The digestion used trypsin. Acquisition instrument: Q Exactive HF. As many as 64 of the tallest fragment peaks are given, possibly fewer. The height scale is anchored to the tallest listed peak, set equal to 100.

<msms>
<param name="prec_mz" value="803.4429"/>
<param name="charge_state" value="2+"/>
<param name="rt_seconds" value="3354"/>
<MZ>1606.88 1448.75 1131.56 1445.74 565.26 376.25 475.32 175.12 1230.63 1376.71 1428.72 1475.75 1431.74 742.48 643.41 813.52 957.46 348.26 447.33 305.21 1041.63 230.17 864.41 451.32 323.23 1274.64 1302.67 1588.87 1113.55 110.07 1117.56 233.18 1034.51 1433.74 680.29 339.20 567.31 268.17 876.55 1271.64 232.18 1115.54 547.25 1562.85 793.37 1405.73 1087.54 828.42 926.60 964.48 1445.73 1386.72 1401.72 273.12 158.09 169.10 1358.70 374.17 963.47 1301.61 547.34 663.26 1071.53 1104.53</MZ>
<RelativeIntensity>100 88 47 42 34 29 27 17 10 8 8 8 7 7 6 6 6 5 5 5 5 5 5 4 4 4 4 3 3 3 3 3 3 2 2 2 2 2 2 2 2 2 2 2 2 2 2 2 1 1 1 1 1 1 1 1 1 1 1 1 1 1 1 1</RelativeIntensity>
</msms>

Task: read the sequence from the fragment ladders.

A neutral mass of 1604.871 Da follows from the precursor at m/z 803.4429 with charge 2+.

The y series goes from the C-terminus, and its starting value is water plus a proton (19.018):
y1 175.12: +156.10 = R
y? 565.26: +390.14 = a gap (residues unknown)
y? 680.29: +115.03 = D
y? 793.37: +113.08 = L/I
y? 864.41: +71.04 = A
y? 963.47: +99.06 = V
y? 1034.51: +71.04 = A
y? 1131.56: +97.05 = P
y? 1230.63: +99.07 = V
From the last y ion to the whole peptide (MH+): 375.25 = A with the terminal +304.21

b fragments, read from the N-terminus, starting with one proton (1.007):
b1 376.25: +375.24 = A with the terminal +304.21
b2 475.32: +99.07 = V
b4 643.41: +168.09 = a gap that fits A + P (order open)
b5 742.48: +99.07 = V
b6 813.52: +71.04 = A
b7 926.60: +113.08 = L/I
b8 1041.63: +115.03 = D

These steps get as far as (+304.21)-AVPAVALD<390.14>R, leaving the gaps open. Mass does not tell L from I, so L stands for either.

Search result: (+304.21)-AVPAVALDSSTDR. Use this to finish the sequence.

390.14 = SSTD (calculated 390.139)
Total: 1604.869 Da calculated, 1604.871 Da from the precursor.

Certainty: confident
Peak assignments: 175.12 -> y1, 565.26 -> y5, 680.29 -> y6, 793.37 -> y7, 864.41 -> y8, 963.47 -> y9, 1034.51 -> y10, 1131.56 -> y11, 1230.63 -> y12, 376.25 -> b1, 475.32 -> b2, 643.41 -> b4, 742.48 -> b5, 813.52 -> b6, 926.60 -> b7, 1041.63 -> b8, 158.09 -> y1-NH3, 273.12 -> y2-NH3, 374.17 -> y3-NH3, 547.25 -> y5-H2O, 663.26 -> y6-NH3, 1113.55 -> y11-H2O, 348.26 -> a1, 447.33 -> a2, 169.10 -> internal PA, 268.17 -> internal VPA, 339.20 -> internal PAVA, 567.31 -> internal PAVALD, 305.21 -> intact tag